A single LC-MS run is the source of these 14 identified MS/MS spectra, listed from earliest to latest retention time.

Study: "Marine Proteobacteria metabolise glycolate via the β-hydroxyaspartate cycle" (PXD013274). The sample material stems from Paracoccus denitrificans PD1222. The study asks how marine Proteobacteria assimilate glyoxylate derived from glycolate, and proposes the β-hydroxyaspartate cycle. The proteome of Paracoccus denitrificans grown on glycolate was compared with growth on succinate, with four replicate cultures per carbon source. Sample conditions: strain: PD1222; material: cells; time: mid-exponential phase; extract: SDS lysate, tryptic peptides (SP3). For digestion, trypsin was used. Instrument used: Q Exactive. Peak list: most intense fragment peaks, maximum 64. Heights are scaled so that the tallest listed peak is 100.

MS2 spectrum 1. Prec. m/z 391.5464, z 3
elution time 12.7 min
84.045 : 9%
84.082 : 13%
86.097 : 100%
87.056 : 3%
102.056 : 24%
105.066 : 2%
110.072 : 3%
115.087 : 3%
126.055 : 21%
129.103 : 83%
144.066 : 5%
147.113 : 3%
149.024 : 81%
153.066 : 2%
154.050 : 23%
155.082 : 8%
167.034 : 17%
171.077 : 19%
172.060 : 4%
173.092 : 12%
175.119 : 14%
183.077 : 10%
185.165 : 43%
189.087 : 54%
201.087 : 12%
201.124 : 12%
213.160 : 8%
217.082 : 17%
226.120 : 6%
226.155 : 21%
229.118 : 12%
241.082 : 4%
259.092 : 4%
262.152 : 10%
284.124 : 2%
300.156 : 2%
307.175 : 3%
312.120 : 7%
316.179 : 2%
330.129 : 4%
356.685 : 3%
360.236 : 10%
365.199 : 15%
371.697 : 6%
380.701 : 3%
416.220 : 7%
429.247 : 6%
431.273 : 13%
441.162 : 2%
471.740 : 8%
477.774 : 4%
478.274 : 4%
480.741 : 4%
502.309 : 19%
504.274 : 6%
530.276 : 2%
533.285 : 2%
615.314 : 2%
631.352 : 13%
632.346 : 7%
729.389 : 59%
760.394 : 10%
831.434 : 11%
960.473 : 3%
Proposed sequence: IVEAEEAAGKR
Confidence: 99%
Not ruled out: none
Molecular formula: C49H85N15O18
Calculated mass: 1171.6197 Da
Precursor error: -2.0 ppm
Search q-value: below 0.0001
Ions assigned: immonium L/I = 86.097 | a_2 = 185.165 | immonium E = 102.056 | y_5 = 502.309 | y_1 = 175.119 | immonium K-NH3 = 84.082 | y_6 = 631.352 | y_4 = 431.273 | y_8 = 831.434 | y_7 = 760.394 | y_3 = 360.236 | immonium E-H2O = 84.045 | y_9-H2O++ = 471.740 | b_2 = 213.160 | y_8++ = 416.220 | EAE-H2O internal = 312.120 | y_7-H2O++ = 371.697 | y_9++ = 480.741 | EAE internal = 330.129 | y_6-H2O++ = 307.175 | y_7++ = 380.701 | y_9 = 960.473 | VEA internal = 300.156 | y_10++ = 530.276 | y_6++ = 316.179

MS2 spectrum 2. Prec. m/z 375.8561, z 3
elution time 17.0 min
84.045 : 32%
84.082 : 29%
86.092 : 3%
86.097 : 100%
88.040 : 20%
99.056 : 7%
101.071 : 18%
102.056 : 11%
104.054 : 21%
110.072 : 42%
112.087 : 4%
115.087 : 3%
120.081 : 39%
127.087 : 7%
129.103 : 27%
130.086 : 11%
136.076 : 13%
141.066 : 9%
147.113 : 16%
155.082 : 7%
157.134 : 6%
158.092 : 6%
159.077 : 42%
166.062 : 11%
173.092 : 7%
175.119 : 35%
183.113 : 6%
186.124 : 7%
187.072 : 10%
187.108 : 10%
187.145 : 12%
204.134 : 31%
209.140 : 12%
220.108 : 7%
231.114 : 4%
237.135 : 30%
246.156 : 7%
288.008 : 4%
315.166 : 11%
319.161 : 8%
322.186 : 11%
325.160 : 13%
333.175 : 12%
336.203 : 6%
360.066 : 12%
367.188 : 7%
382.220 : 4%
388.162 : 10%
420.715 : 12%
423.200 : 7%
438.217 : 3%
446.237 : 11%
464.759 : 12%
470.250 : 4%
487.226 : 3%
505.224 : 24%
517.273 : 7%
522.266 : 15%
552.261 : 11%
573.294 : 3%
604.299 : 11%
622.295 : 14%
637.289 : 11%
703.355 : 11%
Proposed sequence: DAVHVVGDEGK
Confidence: 99%
Not ruled out: none
Molecular formula: C47H76N14O18
Calculated mass: 1124.5462 Da
Precursor error: +0.2 ppm
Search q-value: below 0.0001
Ions assigned: immonium H = 110.072 | a_2 = 159.077 | immonium E-H2O = 84.045 | y_2 = 204.134 | immonium K-NH3 = 84.082 | y_1-H2O = 129.103 | y_5 = 505.224 | a_1 = 88.040 | y_1 = 147.113 | b_5 = 522.266 | y_3 = 333.175 | y_8++ = 420.715 | y_6 = 604.299 | y_3-H2O = 315.166 | immonium E = 102.056 | y_7 = 703.355 | y_1-NH3 = 130.086 | y_2-NH3 = 187.108 | b_2 = 187.072 | b_4 = 423.200 | y_2-H2O = 186.124 | VHV internal = 336.203 | y_9++ = 470.250

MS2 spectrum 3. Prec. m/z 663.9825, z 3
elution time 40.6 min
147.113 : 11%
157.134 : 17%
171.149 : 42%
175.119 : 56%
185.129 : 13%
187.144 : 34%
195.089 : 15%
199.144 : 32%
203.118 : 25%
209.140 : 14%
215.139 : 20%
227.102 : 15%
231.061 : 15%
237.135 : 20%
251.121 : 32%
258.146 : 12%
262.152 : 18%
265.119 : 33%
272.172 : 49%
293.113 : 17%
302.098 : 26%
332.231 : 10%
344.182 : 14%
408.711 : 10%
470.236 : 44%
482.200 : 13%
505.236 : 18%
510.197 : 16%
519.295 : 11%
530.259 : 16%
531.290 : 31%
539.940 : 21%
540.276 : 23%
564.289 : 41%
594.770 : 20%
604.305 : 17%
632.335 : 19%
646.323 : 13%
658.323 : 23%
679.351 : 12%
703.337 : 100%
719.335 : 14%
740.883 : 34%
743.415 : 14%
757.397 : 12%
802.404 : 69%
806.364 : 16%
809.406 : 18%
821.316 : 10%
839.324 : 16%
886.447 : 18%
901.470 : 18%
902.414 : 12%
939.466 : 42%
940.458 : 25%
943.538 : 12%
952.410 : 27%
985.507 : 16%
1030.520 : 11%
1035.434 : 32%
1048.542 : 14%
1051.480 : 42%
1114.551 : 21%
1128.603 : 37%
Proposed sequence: DDAAHGGGGTLVHVGDLQDR
Confidence: 99%
Not ruled out: none
Molecular formula: C81H128N28O31
Calculated mass: 1988.9300 Da
Precursor error: -2.2 ppm
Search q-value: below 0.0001
Ions assigned: y_6 = 703.337 | y_7 = 802.404 | y_1 = 175.119 | y_8++ = 470.236 | b_12 = 1051.480 | y_8 = 939.466 | y_15++ = 740.883 | y_4 = 531.290 | b_11 = 952.410 | b_3 = 302.098 | b_13++ = 594.770 | y_16++ = 809.406 | b_10 = 839.324 | b_5 = 510.197 | b_2 = 231.061 | a_5 = 482.200 | y_5 = 646.323 | b_10-H2O = 821.316
Likely interfering peptide: TLEVEVQGPGSGR [z=2] - b_2 = 215.139 | b_3 = 344.182 | y_7 = 658.323 | y_8 = 757.397 | y_10 = 985.507 | y_11 = 1114.551

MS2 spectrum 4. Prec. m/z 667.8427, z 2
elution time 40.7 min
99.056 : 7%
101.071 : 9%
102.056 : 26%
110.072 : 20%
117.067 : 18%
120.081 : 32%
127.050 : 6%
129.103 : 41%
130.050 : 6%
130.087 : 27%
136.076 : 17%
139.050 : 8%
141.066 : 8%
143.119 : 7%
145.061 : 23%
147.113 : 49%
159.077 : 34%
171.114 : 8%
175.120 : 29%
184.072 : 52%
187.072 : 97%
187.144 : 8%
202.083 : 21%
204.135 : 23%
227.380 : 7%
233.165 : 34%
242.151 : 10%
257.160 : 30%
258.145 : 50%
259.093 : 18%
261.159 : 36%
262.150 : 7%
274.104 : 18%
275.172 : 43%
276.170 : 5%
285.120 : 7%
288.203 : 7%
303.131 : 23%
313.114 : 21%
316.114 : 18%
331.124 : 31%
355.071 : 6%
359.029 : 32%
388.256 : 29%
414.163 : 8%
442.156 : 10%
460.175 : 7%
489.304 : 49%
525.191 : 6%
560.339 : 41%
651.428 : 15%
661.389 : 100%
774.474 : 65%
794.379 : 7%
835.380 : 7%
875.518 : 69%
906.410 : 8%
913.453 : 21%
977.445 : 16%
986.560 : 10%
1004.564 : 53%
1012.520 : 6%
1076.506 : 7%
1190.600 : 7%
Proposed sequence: GSGEETLTATLQK
Confidence: 99%
Not ruled out: none
Molecular formula: C55H95N15O23
Calculated mass: 1333.6725 Da
Precursor error: -1.3 ppm
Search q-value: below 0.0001
Ions assigned: y_6 = 661.389 | GE internal = 187.072 | y_8 = 875.518 | y_7 = 774.474 | y_9 = 1004.564 | b_3-H2O = 184.072 | y_2-NH3 = 258.145 | y_1 = 147.113 | y_4 = 489.304 | y_2 = 275.172 | y_1-H2O = 129.103 | y_5 = 560.339 | GE-CO internal = 159.077 | b_4 = 331.124 | y_2-H2O = 257.160 | y_3 = 388.256 | y_1-NH3 = 130.087 | immonium E = 102.056 | b_2 = 145.061 | a_4 = 303.131 | b_4-H2O = 313.114 | b_3 = 202.083 | SGE internal = 274.104 | GEE internal = 316.114 | EE internal = 259.093 | a_2 = 117.067 | LQ internal = 242.151 | y_9-H2O = 986.560 | b_5-H2O = 442.156 | immonium Q = 101.071 | b_2-H2O = 127.050

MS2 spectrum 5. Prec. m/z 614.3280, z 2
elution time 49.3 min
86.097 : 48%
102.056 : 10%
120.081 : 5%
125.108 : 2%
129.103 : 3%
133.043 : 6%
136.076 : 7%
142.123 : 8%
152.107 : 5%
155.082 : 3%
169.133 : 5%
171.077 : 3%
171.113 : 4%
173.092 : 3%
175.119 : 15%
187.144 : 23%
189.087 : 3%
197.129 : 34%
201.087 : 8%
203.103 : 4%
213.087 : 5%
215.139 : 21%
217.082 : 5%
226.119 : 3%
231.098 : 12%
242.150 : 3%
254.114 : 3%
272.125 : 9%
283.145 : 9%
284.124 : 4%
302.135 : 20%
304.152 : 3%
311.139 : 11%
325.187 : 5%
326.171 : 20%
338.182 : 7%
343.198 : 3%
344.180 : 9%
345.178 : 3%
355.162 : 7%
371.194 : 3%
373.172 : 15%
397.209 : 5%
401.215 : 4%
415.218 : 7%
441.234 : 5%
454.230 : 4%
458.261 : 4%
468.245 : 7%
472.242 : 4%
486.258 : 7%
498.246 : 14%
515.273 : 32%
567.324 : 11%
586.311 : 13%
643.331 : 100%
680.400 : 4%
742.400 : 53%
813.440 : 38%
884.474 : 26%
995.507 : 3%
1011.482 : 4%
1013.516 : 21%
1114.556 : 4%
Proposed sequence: LTEAAVGAPGWR
Confidence: 99%
Not ruled out: none
Molecular formula: C55H86N16O16
Calculated mass: 1226.6408 Da
Precursor error: +0.6 ppm
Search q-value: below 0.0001
Ions assigned: y_6 = 643.331 | y_7 = 742.400 | immonium L/I = 86.097 | y_8 = 813.440 | b_2-H2O = 197.129 | y_4 = 515.273 | y_9 = 884.474 | a_2 = 187.144 | b_2 = 215.139 | y_10 = 1013.516 | TEA internal = 302.135 | b_3-H2O = 326.171 | y_1 = 175.119 | TEAA internal = 373.172 | y_4-NH3 = 498.246 | y_5 = 586.311 | TE internal = 231.098 | immonium E = 102.056 | EAA internal = 272.125 | b_3 = 344.180 | EA internal = 201.087 | b_4 = 415.218 | b_5-H2O = 468.245 | b_5 = 486.258 | VGAP internal = 325.187 | TE-H2O internal = 213.087 | b_4-H2O = 397.209 | a_5 = 458.261 | AV internal = 171.113 | TE-CO internal = 203.103 | y_11 = 1114.556 | TEA-H2O internal = 284.124 | EAAV internal = 371.194 | AAV internal = 242.150 | EAA-H2O internal = 254.114 | EA-CO internal = 173.092 | y_10-H2O = 995.507 | GAP internal = 226.119 | PG internal = 155.082

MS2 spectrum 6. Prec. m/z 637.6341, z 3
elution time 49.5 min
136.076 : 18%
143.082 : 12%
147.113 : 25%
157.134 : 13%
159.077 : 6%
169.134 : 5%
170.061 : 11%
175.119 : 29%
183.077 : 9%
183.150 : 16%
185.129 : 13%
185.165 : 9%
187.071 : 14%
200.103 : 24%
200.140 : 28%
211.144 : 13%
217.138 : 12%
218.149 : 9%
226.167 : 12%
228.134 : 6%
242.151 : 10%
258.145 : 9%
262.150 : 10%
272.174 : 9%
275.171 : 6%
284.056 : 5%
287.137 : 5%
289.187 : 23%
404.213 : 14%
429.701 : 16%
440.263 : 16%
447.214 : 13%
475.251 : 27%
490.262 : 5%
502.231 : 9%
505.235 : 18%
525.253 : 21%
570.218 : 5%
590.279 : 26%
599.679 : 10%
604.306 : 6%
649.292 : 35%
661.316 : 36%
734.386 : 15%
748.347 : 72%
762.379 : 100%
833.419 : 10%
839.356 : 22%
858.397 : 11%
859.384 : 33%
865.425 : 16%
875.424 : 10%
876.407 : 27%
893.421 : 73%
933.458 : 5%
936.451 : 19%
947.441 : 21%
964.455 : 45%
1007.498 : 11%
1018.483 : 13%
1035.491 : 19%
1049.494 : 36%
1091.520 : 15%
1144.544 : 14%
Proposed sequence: ERSEFLMAAQSADADAAK
Confidence: 99%
Not ruled out: none
Molecular formula: C79H127N23O30S
Calculated mass: 1909.8840 Da
Precursor error: -1.8 ppm
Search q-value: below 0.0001
Ions assigned: b_6 = 762.379 | b_7 = 893.421 | y_8 = 748.347 | b_8 = 964.455 | y_7 = 661.316 | b_5 = 649.292 | y_9-NH3 = 859.384 | y_2-H2O = 200.140 | y_5 = 475.251 | y_9 = 876.407 | y_6 = 590.279 | y_1 = 147.113 | AQ internal = 200.103 | y_3 = 289.187 | y_10 = 947.441 | b_9 = 1035.491 | y_9-H2O++ = 429.701 | a_7 = 865.425 | a_6 = 734.386 | y_4 = 404.213 | AD internal = 187.071 | y_11 = 1018.483 | b_7++ = 447.214 | AA internal = 143.082 | y_9-H2O = 858.397 | a_9 = 1007.498 | y_2 = 218.149 | b_4 = 502.231 | SA internal = 159.077 | AQS internal = 287.137

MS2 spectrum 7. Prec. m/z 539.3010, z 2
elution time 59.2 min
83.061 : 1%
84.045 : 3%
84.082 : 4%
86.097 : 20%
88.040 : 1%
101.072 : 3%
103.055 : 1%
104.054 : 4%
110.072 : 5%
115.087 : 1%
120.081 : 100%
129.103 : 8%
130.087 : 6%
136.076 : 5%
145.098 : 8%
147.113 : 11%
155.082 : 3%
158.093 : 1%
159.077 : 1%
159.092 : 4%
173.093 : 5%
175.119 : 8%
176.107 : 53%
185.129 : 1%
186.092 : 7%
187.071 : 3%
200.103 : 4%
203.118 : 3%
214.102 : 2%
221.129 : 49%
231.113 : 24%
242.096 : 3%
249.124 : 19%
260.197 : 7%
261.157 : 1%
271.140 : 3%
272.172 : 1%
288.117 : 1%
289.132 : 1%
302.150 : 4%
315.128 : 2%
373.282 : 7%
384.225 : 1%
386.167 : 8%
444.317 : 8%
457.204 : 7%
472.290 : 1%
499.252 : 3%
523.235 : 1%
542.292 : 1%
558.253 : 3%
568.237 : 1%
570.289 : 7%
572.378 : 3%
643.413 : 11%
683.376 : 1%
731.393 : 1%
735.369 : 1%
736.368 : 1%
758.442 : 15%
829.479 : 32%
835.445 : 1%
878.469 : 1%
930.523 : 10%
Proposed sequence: FTADAQALLK
Confidence: 99%
Not ruled out: none
Molecular formula: C49H80N12O15
Calculated mass: 1076.5866 Da
Precursor error: +0.8 ppm
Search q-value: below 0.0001
Ions assigned: immonium F = 120.081 | a_2 = 221.129 | y_8 = 829.479 | b_2-H2O = 231.113 | immonium L/I = 86.097 | b_2 = 249.124 | y_7 = 758.442 | y_1 = 147.113 | y_6 = 643.413 | y_9 = 930.523 | y_1-H2O = 129.103 | TA-CO internal = 145.098 | y_4 = 444.317 | ADAQ internal = 386.167 | y_2 = 260.197 | y_3 = 373.282 | y_1-NH3 = 130.087 | TA internal = 173.093 | b_3-H2O = 302.150 | immonium K-NH3 = 84.082 | AQ internal = 200.103 | immonium Q = 101.072 | AQA internal = 271.140 | AD internal = 187.071 | y_5 = 572.378 | TA-H2O internal = 155.082 | immonium Q-NH3 = 84.045 | DAQ internal = 315.128 | AL internal = 185.129 | AD-CO internal = 159.077 | AQAL internal = 384.225 | TAD internal = 288.117 | immonium D = 88.040

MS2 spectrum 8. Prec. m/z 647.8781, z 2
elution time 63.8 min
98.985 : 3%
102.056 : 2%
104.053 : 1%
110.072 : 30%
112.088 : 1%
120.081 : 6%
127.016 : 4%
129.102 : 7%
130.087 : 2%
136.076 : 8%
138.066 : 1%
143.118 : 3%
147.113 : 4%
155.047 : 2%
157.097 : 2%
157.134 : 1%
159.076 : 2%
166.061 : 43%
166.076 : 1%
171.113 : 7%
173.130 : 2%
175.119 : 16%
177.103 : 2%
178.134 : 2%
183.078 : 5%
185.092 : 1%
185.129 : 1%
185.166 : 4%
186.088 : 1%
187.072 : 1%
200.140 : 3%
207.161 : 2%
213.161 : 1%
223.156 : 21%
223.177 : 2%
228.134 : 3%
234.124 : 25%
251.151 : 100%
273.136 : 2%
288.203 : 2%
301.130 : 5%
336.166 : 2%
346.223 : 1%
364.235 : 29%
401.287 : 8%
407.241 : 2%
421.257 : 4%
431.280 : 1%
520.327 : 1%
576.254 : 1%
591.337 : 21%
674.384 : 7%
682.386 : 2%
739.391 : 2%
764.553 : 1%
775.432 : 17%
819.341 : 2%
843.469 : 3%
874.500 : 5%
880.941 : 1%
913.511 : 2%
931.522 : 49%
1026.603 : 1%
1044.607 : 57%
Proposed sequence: IHLGVTGTDLIR
Confidence: 99%
Not ruled out: none
Molecular formula: C57H99N17O17
Calculated mass: 1293.7405 Da
Precursor error: +0.9 ppm
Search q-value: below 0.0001
Ions assigned: b_2 = 251.151 | y_10 = 1044.607 | y_9 = 931.522 | immonium H = 110.072 | b_3 = 364.235 | a_2 = 223.156 | y_11++ = 591.337 | y_7 = 775.432 | y_1 = 175.119 | y_3 = 401.287 | y_6 = 674.384 | LG internal = 171.113 | GV-CO internal = 129.102 | y_8 = 874.500 | b_4 = 421.257 | LG-CO internal = 143.118 | HLGV internal = 407.241 | y_2 = 288.203 | y_9-H2O = 913.511 | GV internal = 157.097 | TG internal = 159.076 | b_5 = 520.327 | b_3-H2O = 346.223 | immonium R-NH3 = 112.088 | y_10-H2O = 1026.603

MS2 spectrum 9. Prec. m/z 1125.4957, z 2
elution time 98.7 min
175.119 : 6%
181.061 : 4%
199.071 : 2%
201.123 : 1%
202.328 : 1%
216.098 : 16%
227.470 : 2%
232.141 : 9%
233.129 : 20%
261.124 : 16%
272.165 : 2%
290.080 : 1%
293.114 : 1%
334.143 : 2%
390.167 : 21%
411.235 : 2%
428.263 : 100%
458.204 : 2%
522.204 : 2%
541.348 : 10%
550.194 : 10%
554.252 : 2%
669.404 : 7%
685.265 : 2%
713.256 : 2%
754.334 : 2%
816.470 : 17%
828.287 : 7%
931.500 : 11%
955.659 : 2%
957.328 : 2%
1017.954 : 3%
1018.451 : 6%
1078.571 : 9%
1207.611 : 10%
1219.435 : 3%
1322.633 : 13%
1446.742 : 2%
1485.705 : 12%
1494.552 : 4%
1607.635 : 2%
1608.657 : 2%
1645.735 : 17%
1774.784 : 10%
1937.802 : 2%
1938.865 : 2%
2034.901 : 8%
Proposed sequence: SQPYEC(cam)YDEFDFQIPVGR
Confidence: 99%
Not ruled out: none
Molecular formula: C101H140N24O33S
Calculated mass: 2248.9735 Da
Precursor error: +1.5 ppm
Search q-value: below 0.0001
Ions assigned: y_4 = 428.263 | PYE internal = 390.167 | PY-CO internal = 233.129 | y_7 = 816.470 | y_13 = 1645.735 | b_2 = 216.098 | PY internal = 261.124 | y_11 = 1322.633 | y_12 = 1485.705 | y_8 = 931.500 | PYEC(cam) internal = 550.194 | y_5 = 541.348 | y_14 = 1774.784 | y_10 = 1207.611 | y_2 = 232.141 | y_9 = 1078.571 | y_16 = 2034.901 | y_6 = 669.404 | PYEC(cam)YD internal = 828.287 | y_1 = 175.119 | y_16++ 13C = 1018.451 | y_16++ = 1017.954 | y_4-NH3 = 411.235 | b_2-NH3 = 199.071 | b_4-H2O = 458.204 | YE internal = 293.114 | EC(cam) internal = 290.080

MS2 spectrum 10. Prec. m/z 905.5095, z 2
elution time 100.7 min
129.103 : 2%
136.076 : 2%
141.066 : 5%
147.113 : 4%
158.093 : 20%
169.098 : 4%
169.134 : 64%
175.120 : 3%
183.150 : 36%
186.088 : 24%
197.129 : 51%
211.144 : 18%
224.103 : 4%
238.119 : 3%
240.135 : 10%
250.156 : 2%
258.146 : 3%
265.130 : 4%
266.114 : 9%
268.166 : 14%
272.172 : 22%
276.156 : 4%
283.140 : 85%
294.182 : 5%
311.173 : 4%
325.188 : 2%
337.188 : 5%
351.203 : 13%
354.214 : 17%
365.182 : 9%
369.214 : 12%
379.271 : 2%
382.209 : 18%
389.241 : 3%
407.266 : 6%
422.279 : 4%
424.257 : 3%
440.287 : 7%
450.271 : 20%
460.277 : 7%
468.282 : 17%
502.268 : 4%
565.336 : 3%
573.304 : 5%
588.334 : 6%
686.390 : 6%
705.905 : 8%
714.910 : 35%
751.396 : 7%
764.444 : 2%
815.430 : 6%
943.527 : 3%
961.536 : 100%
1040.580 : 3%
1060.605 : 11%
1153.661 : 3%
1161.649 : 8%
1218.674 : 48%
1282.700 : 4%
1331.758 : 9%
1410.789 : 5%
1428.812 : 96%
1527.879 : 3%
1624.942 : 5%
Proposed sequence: NAPVPIGTVPLYQALEK
Confidence: 99%
Not ruled out: none
Molecular formula: C84H136N20O24
Calculated mass: 1809.0036 Da
Precursor error: +0.4 ppm
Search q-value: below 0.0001
Ions assigned: y_8 = 961.536 | y_13 = 1428.812 | b_3 = 283.140 | PV-CO internal = 169.134 | PV internal = 197.129 | y_11 = 1218.674 | PI-CO internal = 183.150 | y_13++ = 714.910 | b_2 = 186.088 | a_2 = 158.093 | b_4 = 382.209 | PI internal = 211.144 | a_4 = 354.214 | PIGTV internal = 468.282 | APV internal = 268.166 | PIGT internal = 369.214 | y_9 = 1060.605 | b_4-NH3 = 365.182 | b_3-NH3 = 266.114 | y_12 = 1331.758 | y_10 = 1161.649 | y_13-H2O++ = 705.905 | y_6 = 751.396 | y_4 = 460.277 | PLYQAL internal = 686.390 | PVPI internal = 407.266 | y_5 = 588.334 | PLYQA internal = 573.304 | y_13-H2O = 1410.789 | PVP internal = 294.182 | y_15 = 1624.942 | y_2 = 276.156 | PLYQ internal = 502.268 | y_1 = 147.113 | AP internal = 169.098 | b_3-H2O = 265.130 | y_8-H2O = 943.527 | y_14 = 1527.879 | y_2-H2O = 258.146 | y_3 = 389.241 | PVPIGT internal = 565.336 | y_1-H2O = 129.103 | immonium Y = 136.076 | y_14++ = 764.444

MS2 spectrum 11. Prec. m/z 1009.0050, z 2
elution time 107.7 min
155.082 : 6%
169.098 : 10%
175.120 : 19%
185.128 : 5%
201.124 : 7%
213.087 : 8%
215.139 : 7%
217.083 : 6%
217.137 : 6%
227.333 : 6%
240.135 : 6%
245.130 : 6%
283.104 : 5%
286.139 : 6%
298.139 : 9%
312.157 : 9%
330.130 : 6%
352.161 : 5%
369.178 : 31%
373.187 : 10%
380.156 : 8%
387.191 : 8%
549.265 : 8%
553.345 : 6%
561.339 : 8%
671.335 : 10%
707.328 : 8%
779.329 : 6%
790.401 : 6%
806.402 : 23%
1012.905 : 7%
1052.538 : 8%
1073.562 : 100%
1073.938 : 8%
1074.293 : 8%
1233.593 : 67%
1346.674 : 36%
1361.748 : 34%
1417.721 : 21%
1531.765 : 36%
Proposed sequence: DGITVNALC(cam)PGIVGTGMWR
Confidence: 99%
Not ruled out: none
Molecular formula: C87H141N25O26S2
Calculated mass: 2015.9921 Da
Precursor error: +1.7 ppm
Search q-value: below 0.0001
Ions assigned: y_10 = 1073.562 | y_11 = 1233.593 | y_12 = 1346.674 | y_14 = 1531.765 | b_4-H2O = 369.178 | y_7 = 806.402 | y_13 = 1417.721 | y_1 = 175.120 | b_7 = 671.335 | b_4 = 387.191 | y_6 = 707.328 | y_4 = 549.265 | TV internal = 201.124 | IT internal = 215.139 | b_3 = 286.139 | PG internal = 155.082 | AL internal = 185.128

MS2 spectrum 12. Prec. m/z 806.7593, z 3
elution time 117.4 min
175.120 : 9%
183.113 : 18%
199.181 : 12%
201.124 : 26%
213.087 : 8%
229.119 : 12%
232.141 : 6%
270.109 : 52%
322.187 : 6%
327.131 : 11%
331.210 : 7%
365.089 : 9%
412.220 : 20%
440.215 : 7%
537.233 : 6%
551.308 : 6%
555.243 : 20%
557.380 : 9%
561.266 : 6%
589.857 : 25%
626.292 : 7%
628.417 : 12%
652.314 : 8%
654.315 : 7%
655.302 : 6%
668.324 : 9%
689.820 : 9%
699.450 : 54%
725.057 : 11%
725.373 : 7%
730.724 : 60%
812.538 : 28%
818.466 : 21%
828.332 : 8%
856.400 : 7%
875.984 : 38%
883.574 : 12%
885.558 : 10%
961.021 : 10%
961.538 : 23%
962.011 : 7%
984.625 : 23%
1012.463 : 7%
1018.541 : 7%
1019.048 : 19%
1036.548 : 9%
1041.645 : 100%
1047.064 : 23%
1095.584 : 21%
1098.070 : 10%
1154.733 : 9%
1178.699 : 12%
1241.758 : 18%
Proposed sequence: LDPGDGLDASDALHGTAIAALLVGR
Confidence: 99%
Not ruled out: none
Molecular formula: C104H172N30O36
Calculated mass: 2417.2551 Da
Precursor error: +0.4 ppm
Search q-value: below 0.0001
Ions assigned: y_11 = 1041.645 | y_23+++ = 730.724 | y_7 = 699.450 | DPG internal = 270.109 | y_18++ = 875.984 | y_8 = 812.538 | a_2 = 201.124 | y_12++ = 589.857 | y_22++ = 1047.064 | y_10 = 984.625 | y_23++ = 1095.584 | y_17++ = 818.466 | b_6 = 555.243 | b_2 = 229.119 | y_6 = 628.417 | y_12 = 1178.699 | y_9 = 883.574 | PGDG internal = 327.131 | y_20++ = 961.021 | b_7 = 668.324 | y_1 = 175.120 | y_5 = 557.380 | DP internal = 213.087 | y_21++ = 1018.541 | y_3 = 331.210 | PGDGL internal = 440.215 | ALH internal = 322.187 | b_6-H2O = 537.233 | y_2 = 232.141

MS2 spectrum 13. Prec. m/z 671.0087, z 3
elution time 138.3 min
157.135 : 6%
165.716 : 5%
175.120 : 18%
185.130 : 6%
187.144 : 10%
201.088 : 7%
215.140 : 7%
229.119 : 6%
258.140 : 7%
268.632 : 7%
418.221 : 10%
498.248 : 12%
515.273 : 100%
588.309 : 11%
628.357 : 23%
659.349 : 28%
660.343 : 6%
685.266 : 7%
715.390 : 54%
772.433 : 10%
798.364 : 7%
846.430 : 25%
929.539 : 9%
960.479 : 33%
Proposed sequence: LTYGAVADFLNMSLPGWR
Confidence: 90%
Not ruled out: none
Molecular formula: C93H139N23O25S
Calculated mass: 2010.0033 Da
Precursor error: +0.5 ppm
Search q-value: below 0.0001
Ions assigned: y_4 = 515.273 | y_6 = 715.390 | y_8 = 960.479 | y_7 = 846.430 | y_5 = 628.357 | y_1 = 175.120 | y_4-NH3 = 498.248 | y_3 = 418.221 | a_2 = 187.144 | y_4++ = 258.140 | b_2 = 215.140

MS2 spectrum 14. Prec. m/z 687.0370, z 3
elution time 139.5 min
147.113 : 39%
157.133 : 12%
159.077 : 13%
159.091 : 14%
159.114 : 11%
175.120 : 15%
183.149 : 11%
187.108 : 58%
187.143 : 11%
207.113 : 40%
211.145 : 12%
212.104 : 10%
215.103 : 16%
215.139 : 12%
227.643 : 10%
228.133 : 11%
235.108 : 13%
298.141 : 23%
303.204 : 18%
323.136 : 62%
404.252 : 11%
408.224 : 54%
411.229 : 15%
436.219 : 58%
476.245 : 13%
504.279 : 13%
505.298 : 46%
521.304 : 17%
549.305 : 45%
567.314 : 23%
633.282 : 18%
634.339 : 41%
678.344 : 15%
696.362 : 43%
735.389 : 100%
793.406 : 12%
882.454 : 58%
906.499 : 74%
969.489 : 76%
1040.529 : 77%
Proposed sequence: EPNLIEPLLASFTETTGVK
Confidence: 99%
Not ruled out: none
Molecular formula: C93H151N21O31
Calculated mass: 2058.0885 Da
Precursor error: +0.3 ppm
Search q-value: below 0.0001
Ions assigned: y_7 = 735.389 | y_10 = 1040.529 | y_9 = 969.489 | b_8 = 906.499 | b_3-H2O = 323.136 | b_4-H2O = 436.219 | y_8 = 882.454 | y_5 = 505.298 | b_5-H2O = 549.305 | b_6 = 696.362 | y_6 = 634.339 | SF-CO internal = 207.113 | y_1 = 147.113 | b_5 = 567.314 | y_3 = 303.204 | b_6-H2O = 678.344 | y_9-H2O++ = 476.245 | AS internal = 159.077 | SF internal = 235.108 | PL internal = 211.145 | b_7 = 793.406 | PL-CO internal = 183.149 | NL internal = 228.133 | y_4 = 404.252 | PN internal = 212.104